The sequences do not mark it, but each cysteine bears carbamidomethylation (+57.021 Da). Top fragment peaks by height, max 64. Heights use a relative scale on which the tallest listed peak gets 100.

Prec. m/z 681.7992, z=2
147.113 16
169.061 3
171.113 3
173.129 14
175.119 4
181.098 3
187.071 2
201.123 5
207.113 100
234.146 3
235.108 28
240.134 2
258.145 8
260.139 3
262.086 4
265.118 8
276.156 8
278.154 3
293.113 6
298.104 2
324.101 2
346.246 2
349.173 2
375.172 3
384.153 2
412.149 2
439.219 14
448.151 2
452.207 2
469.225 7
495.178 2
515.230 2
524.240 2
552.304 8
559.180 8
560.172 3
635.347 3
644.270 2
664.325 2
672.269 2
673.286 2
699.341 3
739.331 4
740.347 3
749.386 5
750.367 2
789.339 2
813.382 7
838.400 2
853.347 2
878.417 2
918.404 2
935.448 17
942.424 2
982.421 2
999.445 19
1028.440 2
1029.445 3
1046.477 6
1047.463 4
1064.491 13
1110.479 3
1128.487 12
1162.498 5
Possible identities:
1. AYEGENM[Oxidation]LYEK [99%]
Mods: oxidation on M7; Molecular formula: C59H87N13O22S; Bond coverage: 9 of 10; Order not fixed by the main ion series: A1-Y2
Annotated peaks: 147.11 -> y1; 276.16 -> y2; 439.22 -> y3; 552.30 -> y4; 699.34 -> y5; 813.38 -> y6; 942.42 -> y7; 999.45 -> y8; 1128.49 -> y9; 235.11 -> b2; 258.15 -> y2-H2O; 749.39 -> y6-CH4SO; 935.45 -> y8-CH4SO; 982.42 -> y8-NH3; 1064.49 -> y9-CH4SO; 1110.48 -> y9-H2O; 207.11 -> a2; 673.29 -> p-NH3^2; 169.06 -> internal EG-H2O; 187.07 -> internal EG; 262.09 -> internal NM[Oxidation]; 265.12 -> internal YE-CO; 293.11 -> internal YE; 375.17 -> internal NM[Oxidation]L; 448.15 -> internal GENM[Oxidation]

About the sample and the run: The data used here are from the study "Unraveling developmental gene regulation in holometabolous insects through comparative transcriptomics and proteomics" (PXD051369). The origin of the sample is Bombyx mori. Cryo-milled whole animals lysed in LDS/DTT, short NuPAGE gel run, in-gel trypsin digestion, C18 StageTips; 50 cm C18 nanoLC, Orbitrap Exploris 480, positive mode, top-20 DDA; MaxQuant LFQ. The sample: material: whole animal; time: egg, freshly laid (white); stage: egg. Protease for the digest: trypsin. Setup: Orbitrap Exploris 480, HCD.